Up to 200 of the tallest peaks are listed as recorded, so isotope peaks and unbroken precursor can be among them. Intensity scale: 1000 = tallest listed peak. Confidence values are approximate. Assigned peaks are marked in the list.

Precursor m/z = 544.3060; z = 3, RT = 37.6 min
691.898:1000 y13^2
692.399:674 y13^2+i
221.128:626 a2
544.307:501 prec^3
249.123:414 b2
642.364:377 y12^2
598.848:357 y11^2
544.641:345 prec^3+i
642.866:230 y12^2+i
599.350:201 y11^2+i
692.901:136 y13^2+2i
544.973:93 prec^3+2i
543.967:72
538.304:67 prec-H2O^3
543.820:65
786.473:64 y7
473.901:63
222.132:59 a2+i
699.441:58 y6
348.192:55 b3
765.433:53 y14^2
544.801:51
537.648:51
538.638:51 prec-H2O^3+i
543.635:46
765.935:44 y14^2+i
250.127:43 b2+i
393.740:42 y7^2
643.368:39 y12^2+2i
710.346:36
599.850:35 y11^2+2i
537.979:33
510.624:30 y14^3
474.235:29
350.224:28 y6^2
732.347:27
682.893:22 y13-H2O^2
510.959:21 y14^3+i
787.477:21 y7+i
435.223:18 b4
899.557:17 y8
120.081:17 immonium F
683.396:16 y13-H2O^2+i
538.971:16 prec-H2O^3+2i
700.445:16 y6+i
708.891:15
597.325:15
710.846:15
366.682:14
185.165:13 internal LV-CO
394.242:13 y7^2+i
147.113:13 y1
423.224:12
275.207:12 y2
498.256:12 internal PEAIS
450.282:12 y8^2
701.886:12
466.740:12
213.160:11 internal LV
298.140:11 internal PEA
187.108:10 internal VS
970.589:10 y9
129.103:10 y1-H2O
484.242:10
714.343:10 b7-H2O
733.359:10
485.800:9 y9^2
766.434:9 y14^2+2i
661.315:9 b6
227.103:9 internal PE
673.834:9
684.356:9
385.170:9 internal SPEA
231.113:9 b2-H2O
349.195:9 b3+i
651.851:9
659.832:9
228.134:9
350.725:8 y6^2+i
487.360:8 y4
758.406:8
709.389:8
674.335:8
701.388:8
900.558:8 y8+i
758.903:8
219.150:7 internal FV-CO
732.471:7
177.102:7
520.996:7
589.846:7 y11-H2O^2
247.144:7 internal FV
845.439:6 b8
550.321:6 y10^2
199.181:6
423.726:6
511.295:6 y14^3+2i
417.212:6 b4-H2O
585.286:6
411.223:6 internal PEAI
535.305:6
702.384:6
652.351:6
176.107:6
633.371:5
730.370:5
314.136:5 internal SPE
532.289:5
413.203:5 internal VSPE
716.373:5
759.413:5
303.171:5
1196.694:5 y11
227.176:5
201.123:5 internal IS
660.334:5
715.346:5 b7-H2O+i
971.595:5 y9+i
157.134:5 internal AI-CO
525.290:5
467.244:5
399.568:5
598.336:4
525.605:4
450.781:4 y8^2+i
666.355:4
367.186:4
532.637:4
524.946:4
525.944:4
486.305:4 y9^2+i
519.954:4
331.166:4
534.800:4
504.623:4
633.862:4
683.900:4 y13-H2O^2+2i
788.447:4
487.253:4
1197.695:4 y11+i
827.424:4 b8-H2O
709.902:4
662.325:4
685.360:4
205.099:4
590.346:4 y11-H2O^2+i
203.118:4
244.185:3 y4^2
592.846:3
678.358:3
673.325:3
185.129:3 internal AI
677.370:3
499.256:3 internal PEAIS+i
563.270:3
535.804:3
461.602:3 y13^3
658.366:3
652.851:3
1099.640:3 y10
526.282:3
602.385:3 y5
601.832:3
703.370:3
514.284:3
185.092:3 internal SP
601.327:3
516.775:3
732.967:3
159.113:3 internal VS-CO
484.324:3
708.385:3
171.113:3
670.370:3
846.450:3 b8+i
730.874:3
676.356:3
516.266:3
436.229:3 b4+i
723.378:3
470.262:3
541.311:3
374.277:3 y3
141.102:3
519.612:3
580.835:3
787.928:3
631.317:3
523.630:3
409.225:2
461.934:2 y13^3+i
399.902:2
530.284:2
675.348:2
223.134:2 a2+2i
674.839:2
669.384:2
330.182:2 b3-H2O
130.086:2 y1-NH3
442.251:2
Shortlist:
#1 TFVSPEAISPDLVKK - confident, 99%
Modifications: none; Theoretical neutral mass: 1629.8978 Da; Intensity explained: 86%; Cleavages seen: 14 of 14

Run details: Peptide fragmentation: HCD. Material: synthetic peptides.